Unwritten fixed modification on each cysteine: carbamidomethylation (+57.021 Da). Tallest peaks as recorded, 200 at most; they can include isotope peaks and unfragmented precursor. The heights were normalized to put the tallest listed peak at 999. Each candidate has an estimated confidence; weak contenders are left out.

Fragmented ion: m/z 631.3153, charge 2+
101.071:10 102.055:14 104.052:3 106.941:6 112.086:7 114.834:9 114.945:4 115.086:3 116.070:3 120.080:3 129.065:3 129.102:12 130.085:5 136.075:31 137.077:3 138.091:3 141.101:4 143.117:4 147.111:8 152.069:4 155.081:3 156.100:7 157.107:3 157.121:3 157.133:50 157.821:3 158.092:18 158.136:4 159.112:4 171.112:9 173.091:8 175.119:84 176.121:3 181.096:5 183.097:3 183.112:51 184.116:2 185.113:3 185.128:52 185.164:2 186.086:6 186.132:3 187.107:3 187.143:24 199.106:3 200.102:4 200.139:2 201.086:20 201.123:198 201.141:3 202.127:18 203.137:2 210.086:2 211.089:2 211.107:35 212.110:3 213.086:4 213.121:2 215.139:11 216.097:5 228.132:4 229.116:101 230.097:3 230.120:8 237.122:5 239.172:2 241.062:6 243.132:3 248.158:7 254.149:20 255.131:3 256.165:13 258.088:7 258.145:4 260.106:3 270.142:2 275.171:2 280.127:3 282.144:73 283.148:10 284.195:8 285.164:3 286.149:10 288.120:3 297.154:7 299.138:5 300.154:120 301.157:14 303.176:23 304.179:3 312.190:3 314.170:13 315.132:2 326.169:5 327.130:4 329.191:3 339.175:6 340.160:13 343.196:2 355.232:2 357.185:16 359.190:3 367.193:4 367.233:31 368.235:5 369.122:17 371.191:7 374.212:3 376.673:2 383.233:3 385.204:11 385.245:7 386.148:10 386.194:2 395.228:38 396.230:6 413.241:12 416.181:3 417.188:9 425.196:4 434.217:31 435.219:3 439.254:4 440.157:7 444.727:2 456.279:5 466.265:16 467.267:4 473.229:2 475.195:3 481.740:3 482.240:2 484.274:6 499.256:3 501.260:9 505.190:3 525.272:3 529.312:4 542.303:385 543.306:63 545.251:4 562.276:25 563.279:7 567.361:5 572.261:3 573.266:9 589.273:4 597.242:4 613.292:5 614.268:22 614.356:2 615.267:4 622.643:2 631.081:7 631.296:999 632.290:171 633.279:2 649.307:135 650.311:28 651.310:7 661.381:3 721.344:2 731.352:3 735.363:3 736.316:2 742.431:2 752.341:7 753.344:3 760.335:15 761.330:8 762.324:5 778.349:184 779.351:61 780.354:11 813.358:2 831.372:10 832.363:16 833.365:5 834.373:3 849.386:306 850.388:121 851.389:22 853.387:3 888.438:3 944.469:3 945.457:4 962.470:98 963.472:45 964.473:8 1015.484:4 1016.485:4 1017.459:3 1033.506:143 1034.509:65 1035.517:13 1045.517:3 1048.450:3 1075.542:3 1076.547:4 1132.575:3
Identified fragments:
y1	175.119
y2	303.176
y3	434.217
y4	562.276
y5	649.307
y6	778.349
y7	849.386
y7(2+)	425.196
y8	962.470
y8(2+)	481.740
y9	1033.506
y10	1132.575
b2	229.116
b3	300.154
b4	413.241
b5	484.274
y1-H2O	157.107
y1-NH3	158.092
y2-H2O	285.164
y2-NH3	286.149
y3-NH3	417.188
y4-NH3	545.251
y6-H2O	760.335
y7-H2O	831.372
y7-NH3	832.363
y8-NH3(2+)	473.229
y9-NH3	1016.485
b2-H2O	211.107
b3-H2O	282.144
b4-H2O	395.228
b5-H2O	466.265
a1	102.055
a2	201.123
a4	385.245
a5	456.279
VA-CO internal	143.117
AL-CO internal	157.133
VA internal	171.112
AE-CO internal	173.091
AL internal	185.128
AE internal	201.086
SQ internal	216.097
ALA internal	256.165
QM internal	260.106
VAL internal	284.195
AES internal	288.120
LAE internal	314.170
VALA internal	355.232
SQMQ internal	475.195
immonium Q	101.071
immonium M	104.052
immonium R-NH3	112.086
AL-CO internal M+1	158.136
y1 M+1	176.121
AL internal M+1	186.132
a2 M+1	202.127
b2-H2O M+1	212.110
b2 M+1	230.120
b3-H2O M+1	283.148
b3 M+1	301.157
y2 M+1	304.179
b4-H2O M+1	396.230
y3 M+1	435.219
b5-H2O M+1	467.267
y8(2+) M+1	482.240
y4 M+1	563.279
y5 M+1	650.311
y5 M+2	651.310
y6 M+1	779.351
y6 M+2	780.354
y7-NH3 M+1	833.365
y7-NH3 M+2	834.373
y7 M+1	850.388
y7 M+2	851.389
y8 M+1	963.472
y8 M+2	964.473
y9 M+1	1034.509
y9 M+2	1035.517
Rank 1: EVALAESQMQR
Confidence in the match: high
Next best: none
Elemental formula: C51H88N16O19S
Intensity explained: 52%
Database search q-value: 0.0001
From protein: Matrin-type domain-containing protein (AXG93_2779s1170, A0A176W3H3)
Protein positions: 328-338
Taxon: Marchantia polymorpha
Measured neutral mass: 1260.616 Da
Order not shown by the fragments: none

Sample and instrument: Organism: Marchantia polymorpha. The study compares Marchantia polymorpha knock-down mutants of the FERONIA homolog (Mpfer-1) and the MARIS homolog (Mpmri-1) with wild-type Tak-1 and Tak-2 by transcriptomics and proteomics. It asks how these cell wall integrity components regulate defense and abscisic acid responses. Recorded for this sample: run type: fraction series; material: thallus with rhizoids; pooled conditions: Tak-1, Tak-2, Mpfer-1, Mpmri-1; extract: strong cation exchange fractionation; fraction: SCX fraction 5. Digestion was done with trypsin. MS instrument: Q Exactive Plus | fragmentation: HCD.